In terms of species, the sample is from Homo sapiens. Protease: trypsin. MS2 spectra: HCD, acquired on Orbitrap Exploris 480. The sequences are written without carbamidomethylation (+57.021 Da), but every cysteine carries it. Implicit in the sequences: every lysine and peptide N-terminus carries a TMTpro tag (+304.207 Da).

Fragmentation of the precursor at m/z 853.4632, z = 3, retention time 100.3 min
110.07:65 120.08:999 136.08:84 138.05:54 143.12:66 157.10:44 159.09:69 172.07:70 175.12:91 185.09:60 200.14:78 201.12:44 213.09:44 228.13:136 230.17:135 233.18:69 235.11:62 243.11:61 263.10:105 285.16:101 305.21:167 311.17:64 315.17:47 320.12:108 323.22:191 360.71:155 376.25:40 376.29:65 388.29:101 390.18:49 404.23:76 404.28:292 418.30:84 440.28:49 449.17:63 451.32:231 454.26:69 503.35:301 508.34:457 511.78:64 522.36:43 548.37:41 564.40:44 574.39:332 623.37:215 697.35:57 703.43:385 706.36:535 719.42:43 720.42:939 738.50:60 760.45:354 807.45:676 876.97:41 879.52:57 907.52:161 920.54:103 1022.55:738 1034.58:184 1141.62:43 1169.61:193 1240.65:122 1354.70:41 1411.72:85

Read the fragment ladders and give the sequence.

Precursor m/z 853.4632 at 3+ works out to 2557.368 Da neutral mass.

y series | from C-terminus | start H2O + H+ (19.018):
y1 451.32: +432.30 = K(+304.21)
y2 508.34: +57.02 = G
y3 623.37: +115.03 = D
y4 720.42: +97.05 = P
y5 807.45: +87.03 = S
y6 920.54: +113.09 = L/I
y7 1034.58: +114.04 = N
What is left from the last y ion to MH+: 1523.80 = residues not identified by this step

From a start of one proton (1.007), the b ions read from the N-terminal end:
b1 404.28: +403.27 = V with the terminal +304.21
b2 503.35: +99.07 = V
b3 574.39: +71.04 = A
b4 703.43: +129.04 = E
b5 760.45: +57.02 = G
b6 907.52: +147.07 = F
b7 1022.55: +115.03 = D
b8 1169.61: +147.06 = F
b9 1240.65: +71.04 = A
b10 1354.70: +114.05 = N
b11 1411.72: +57.02 = G

From b 1411.72, y 1034.58 and the neutral mass: 113.08 = L/I

Match = VVAEGFDFANGINISPDGK, mass (calc.) = 2557.367 Da. The ladders do not distinguish L from I.

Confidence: near certain, 99%
Peaks accounted for: y1 = 451.32 | y2 = 508.34 | y3 = 623.37 | y4 = 720.42 | y4^2 = 360.71 | y5 = 807.45 | y5^2 = 404.23 | y6 = 920.54 | y7 = 1034.58 | b1 = 404.28 | b2 = 503.35 | b3 = 574.39 | b4 = 703.43 | b5 = 760.45 | b6 = 907.52 | b7 = 1022.55 | b8 = 1169.61 | b9 = 1240.65 | b10 = 1354.70 | b11 = 1411.72 | a1 = 376.29 | a6 = 879.52 | a8 = 1141.62 | internal-SP-CO = 157.10 | internal-NG = 172.07 | internal-SP = 185.09 | internal-IN-CO = 200.14 | internal-IS = 201.12 | internal-PD = 213.09 | internal-IN = 228.13 | internal-FD-CO = 235.11 | internal-ANG = 243.11 | internal-FD = 263.10 | internal-NGI = 285.16 | internal-NIS = 315.17 | internal-GFD = 320.12 | internal-FANG = 390.18 | internal-EGFD = 449.17 | F immonium = 120.08 | intact tag = 305.21